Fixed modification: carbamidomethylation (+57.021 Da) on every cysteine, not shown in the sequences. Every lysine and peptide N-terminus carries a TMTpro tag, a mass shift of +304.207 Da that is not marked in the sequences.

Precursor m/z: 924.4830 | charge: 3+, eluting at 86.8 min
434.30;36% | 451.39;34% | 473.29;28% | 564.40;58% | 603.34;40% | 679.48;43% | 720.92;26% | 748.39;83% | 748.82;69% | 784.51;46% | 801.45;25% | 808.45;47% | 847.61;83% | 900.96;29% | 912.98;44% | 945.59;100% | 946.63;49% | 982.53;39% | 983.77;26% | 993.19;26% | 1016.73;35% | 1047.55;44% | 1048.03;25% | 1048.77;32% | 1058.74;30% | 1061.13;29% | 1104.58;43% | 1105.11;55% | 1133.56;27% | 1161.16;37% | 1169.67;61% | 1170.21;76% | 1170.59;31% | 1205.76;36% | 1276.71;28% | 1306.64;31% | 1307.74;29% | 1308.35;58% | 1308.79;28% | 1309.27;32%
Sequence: EPNQSCIAQYAFIHEDLK (confidence 99%)
Mods: only the fixed ones
Error: +0.9 ppm
Explained intensity: 49%
Neutral mass: 2770.427 Da
Order taken from the database: P2-I7, Q9-Y10
Peak labels: 945.59 (y5) | 748.39 (b10²⁺) | 1169.67 (y17²⁺) | 564.40 (y2) | 946.63 (y5+i) | 808.45 (y4) | 784.51 (y10²⁺) | 1104.58 (b16²⁺) | 679.48 (y3) | 982.53 (b14²⁺) | 1161.16 (b17²⁺) | 434.30 (b1) | 1205.76 (y7) | 451.39 (y1) | 1058.74 (y6) | 473.29 (y5²⁺) | 1276.71 (y8) | 1133.56 (b7)

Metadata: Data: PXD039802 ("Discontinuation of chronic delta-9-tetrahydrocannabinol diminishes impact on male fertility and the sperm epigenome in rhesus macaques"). This one is from Macaca mulatta. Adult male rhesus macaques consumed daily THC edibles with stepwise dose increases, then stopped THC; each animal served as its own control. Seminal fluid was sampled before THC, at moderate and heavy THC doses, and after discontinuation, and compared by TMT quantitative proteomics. Sample conditions: run type: fraction series; material: seminal fluid; mixed conditions: pre-THC, moderate THC, heavy THC and post-discontinuation samples plus pooled reference. Digestion was done with trypsin. Mass spectrometer: Orbitrap Fusion. MS2 resolution: low (0.5 m/z tolerance).